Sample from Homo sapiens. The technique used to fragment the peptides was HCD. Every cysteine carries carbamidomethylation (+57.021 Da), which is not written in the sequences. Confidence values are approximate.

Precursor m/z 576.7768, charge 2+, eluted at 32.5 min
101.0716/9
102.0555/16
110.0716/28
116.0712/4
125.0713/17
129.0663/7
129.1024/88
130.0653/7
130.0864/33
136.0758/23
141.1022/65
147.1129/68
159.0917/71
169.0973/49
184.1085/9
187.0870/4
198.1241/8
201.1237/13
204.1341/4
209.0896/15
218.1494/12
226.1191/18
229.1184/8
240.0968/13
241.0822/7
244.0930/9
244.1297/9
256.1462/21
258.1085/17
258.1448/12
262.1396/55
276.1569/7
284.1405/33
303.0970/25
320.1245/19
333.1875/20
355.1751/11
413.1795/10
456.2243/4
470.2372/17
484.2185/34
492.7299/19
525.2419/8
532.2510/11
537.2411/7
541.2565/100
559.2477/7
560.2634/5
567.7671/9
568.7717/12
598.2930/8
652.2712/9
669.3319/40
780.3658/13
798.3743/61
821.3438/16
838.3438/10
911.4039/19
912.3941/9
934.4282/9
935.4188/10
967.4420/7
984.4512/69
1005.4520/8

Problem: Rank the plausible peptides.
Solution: APWEAQHADK (near certain)

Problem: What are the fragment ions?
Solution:
147.1129,y1
262.1396,y2
470.2372,y4
598.2930,y5
669.3319,y6
798.3743,y7
984.4512,y8
492.7299,y8²⁺
541.2565,y9²⁺
169.0973,b2
355.1751,b3
484.2185,b4
129.1024,y1-H2O
130.0864,y1-NH3
244.1297,y2-H2O
780.3658,y7-H2O
532.2510,y9-H2O²⁺
537.2411,b5-H2O
141.1022,a2
456.2243,a4
567.7671,precursor-H2O²⁺
256.1462,int PW-CO
284.1405,int PW
413.1795,int PWE
101.0716,immonium Q
102.0555,immonium E
110.0716,immonium H
159.0917,immonium W

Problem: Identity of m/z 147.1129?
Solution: The signal at m/z 147.1129 corresponds to y1, namely the last residue (K), charge 1+.

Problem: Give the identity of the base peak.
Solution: m/z: 541.2565 | Ion: y9²⁺ | Description: the last 9 residues (PWEAQHADK), charge 2+

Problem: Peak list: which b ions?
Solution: b2, b3 and b4.